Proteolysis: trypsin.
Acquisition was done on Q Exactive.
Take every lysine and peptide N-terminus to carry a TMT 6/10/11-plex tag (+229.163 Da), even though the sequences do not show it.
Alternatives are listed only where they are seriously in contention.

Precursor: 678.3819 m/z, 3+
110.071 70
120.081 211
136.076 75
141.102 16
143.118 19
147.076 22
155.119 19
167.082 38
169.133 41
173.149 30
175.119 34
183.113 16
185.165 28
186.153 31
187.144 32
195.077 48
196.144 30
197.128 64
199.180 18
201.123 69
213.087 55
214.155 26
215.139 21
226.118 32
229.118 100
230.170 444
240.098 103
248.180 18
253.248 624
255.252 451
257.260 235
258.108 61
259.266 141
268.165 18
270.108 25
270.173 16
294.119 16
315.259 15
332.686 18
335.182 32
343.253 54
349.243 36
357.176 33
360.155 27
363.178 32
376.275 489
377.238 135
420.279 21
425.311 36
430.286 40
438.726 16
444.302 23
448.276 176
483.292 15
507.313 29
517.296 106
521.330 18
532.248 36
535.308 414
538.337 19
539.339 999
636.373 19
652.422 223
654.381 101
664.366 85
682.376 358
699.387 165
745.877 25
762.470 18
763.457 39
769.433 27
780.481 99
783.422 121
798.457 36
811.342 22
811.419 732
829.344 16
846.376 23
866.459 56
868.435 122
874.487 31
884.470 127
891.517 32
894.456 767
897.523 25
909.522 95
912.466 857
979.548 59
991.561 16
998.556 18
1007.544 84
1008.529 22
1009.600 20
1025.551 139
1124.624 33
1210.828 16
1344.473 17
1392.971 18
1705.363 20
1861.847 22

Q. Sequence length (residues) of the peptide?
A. 13 amino acid residues.

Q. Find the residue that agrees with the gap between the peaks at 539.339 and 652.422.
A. The step is 113.083; leucine or isoleucine (L/I) has residue mass 113.084 and matches it.

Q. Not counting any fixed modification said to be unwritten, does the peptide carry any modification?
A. The answer is no.

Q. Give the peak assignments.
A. 376.28 is y(1), 539.34 is y(2), 270.17 is y(2) 2+, 652.42 is y(3), 780.48 is y(4), 909.52 is y(5), 377.24 is b(1), 448.28 is b(2), 535.31 is b(3), 682.38 is b(4), 811.42 is b(5), 912.47 is b(6), 1025.55 is b(7), 1124.62 is b(8), 521.33 is y(2)-H2O, 762.47 is y(4)-H2O, 763.46 is y(4)-NH3, 891.52 is y(5)-H2O, 991.56 is y(6)-NH3, 517.30 is b(3)-H2O, 664.37 is b(4)-H2O, 894.46 is b(6)-H2O, 1007.54 is b(7)-H2O, 349.24 is a(1), 420.28 is a(2), 507.31 is a(3), 654.38 is a(4), 783.42 is a(5), 884.47 is a(6), 187.14 is int. TI-CO, 197.13 is int. TI-H2O, 201.12 is int. VE-CO, 215.14 is int. TI, 229.12 is int. VE, 240.10 is int. EQ-H2O, 258.11 is int. EQ, 357.18 is int. VEQ, 120.08 is immonium F, 136.08 is immonium Y, 230.17 is intact tag

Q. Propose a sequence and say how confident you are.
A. {"FASFETIVEQIYK": "secure, 99%"}

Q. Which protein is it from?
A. Mitochondrial phosphate carrier protein 3 (KIW84_033143, A0A9D5AZK3, Pisum sativum), residues 242 to 254.

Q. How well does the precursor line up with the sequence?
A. That is an error of -2.4 ppm, since the calculated m/z is 678.3835.